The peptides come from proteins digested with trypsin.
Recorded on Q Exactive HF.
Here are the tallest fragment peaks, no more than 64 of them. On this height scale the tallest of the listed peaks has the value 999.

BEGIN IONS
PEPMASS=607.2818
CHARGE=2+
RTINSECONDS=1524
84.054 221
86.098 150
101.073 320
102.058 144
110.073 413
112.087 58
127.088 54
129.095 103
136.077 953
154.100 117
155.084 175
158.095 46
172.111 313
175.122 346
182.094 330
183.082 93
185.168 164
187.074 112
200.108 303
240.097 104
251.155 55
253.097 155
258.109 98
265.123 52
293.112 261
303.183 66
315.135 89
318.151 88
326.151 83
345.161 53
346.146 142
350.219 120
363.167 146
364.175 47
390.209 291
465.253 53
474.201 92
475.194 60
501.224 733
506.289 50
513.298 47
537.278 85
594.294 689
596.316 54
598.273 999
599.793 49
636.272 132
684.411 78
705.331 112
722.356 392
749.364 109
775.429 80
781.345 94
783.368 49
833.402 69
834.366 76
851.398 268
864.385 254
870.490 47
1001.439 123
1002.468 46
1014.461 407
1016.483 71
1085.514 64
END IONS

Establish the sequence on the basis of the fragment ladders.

For the precursor at m/z 607.2818 in charge state 2+, the neutral mass is 1212.549 Da.

Starting from water plus a proton (19.018), the y series reads from the C-terminus:
y1 175.122: +156.104 = R
y2 303.183: +128.061 = Q
y3 390.209: +87.026 = S
y4 537.278: +147.069 = F
y5 594.294: +57.016 = G
y6 722.356: +128.062 = Q
y7 851.398: +129.042 = E
y8 1014.461: +163.063 = Y
y9 1085.514: +71.053 = A
How far from the last y ion to MH+? 128.04 = Q

Sequence matched: QAYEQGFSQR (theoretical mass 1212.552 Da).

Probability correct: 99%
Assignments: 175.122: y1, 303.183: y2, 390.209: y3, 537.278: y4, 594.294: y5, 722.356: y6, 851.398: y7, 1014.461: y8, 1085.514: y9, 363.167: b3, 158.095: y1-NH3, 705.331: y6-NH3, 833.402: y7-H2O, 834.366: y7-NH3, 182.094: b2-H2O, 345.161: b3-H2O, 346.146: b3-NH3, 474.201: b4-H2O, 101.073: a1, 172.111: a2, 598.273: parent-H2O 2+, 240.097: EQ-H2O internal, 258.109: EQ internal, 293.112: YE internal, 112.087: immonium R-NH3, 136.077: immonium Y